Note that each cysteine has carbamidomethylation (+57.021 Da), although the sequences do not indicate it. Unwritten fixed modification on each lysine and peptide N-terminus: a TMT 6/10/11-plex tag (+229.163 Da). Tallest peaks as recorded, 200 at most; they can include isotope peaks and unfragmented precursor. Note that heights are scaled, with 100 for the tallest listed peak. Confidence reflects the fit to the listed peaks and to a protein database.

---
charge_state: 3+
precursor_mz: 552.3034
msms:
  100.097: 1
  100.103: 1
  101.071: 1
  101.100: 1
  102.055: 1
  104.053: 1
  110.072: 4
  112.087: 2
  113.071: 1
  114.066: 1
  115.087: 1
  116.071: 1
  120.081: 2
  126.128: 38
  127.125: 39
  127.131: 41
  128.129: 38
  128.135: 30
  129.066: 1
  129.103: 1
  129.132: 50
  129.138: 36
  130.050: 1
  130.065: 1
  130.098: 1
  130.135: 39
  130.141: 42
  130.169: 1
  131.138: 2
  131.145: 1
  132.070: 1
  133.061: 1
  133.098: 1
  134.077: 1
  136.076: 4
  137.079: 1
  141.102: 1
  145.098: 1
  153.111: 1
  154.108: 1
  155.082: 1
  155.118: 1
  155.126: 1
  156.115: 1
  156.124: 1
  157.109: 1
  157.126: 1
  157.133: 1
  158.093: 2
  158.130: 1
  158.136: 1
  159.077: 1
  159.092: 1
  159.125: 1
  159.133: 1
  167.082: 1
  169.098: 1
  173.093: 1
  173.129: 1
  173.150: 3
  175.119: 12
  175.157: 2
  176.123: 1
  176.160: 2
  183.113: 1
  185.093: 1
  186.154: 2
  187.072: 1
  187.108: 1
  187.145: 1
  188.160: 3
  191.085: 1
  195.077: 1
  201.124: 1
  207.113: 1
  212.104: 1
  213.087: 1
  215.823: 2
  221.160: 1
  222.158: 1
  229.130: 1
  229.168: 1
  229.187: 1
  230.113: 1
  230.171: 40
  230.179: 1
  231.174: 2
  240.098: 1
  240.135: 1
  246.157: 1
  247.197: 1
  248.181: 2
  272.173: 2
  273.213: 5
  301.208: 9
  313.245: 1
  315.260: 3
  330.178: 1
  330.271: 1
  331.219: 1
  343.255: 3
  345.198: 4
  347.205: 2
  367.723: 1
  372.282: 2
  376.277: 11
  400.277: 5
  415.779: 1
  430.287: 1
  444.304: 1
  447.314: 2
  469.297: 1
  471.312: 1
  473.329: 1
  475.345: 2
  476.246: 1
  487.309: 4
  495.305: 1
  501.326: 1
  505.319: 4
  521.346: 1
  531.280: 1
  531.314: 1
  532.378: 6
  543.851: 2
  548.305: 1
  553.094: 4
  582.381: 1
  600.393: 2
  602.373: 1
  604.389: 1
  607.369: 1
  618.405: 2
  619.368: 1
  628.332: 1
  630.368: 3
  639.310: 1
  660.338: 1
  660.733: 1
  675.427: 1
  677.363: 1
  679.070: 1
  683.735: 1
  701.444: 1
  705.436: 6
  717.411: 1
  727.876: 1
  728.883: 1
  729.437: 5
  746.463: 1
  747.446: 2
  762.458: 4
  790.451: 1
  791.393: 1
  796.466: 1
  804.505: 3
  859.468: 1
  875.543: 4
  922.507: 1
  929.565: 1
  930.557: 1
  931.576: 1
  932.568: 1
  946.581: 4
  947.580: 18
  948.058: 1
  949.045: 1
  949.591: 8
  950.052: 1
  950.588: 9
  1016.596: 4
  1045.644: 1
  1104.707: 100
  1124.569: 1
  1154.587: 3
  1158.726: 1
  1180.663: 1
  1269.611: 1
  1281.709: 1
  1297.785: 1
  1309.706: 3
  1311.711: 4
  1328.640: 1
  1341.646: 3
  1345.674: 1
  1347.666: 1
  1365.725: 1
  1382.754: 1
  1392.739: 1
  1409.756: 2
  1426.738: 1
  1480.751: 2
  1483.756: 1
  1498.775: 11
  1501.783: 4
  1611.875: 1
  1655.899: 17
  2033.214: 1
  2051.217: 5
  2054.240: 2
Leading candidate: DWQKYETAR, 90%
Theoretical neutral mass: 1653.8881 Da | Precursor error: +0.2 ppm | Intensity explained: 54% | Bond coverage: 7 of 8 | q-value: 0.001 | Protein match: DNA topoisomerase 1 (TOP1, P11387) | Species: Homo sapiens | Observed mass: 1653.888 Da | Order not shown by the fragments: Q3-K4
Annotated peaks: 101.071 is Q immonium | 102.055 is E immonium | 112.087 is R-NH3 immonium | 126.128 is tag reporter | 127.125 is tag reporter | 127.131 is tag reporter | 128.129 is tag reporter | 128.135 is tag reporter | 129.132 is tag reporter | 129.138 is tag reporter | 130.135 is tag reporter | 130.141 is tag reporter | 131.138 is tag reporter | 131.145 is tag reporter | 136.076 is Y immonium | 137.079 is Y immonium M+1 | 157.109 is y1-H2O | 158.093 is y1-NH3 | 159.092 is W immonium | 175.119 is y1 | 176.123 is y1 M+1 | 229.130 is y2-NH3 | 230.113 is y4-NH3++ | 230.171 is cleaved tag | 231.174 is cleaved tag M+1 | 246.157 is y2 | 330.178 is y3-NH3 | 345.198 is b1 | 347.205 is y3 | 476.246 is y4 | 531.280 is b2 | 639.310 is y5 | 1016.596 is b4 | 1409.756 is b7

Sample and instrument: Material from Homo sapiens was analysed. Recorded for this sample: strain: iPSC line with NKX2-1 GFP and SFTPC tdTomato reporters; material: iPSC-derived alveolar epithelial type 2 cells; genotype: doxycycline-inducible KRAS G12D in AAVS1; extract: whole proteome; tmt mix: doxycycline vs vehicle. Proteins were cut into peptides with trypsin. Spectrometer: Q Exactive HF-X. Fragment peaks have been charge-reduced to 1+ wherever their charge could be determined.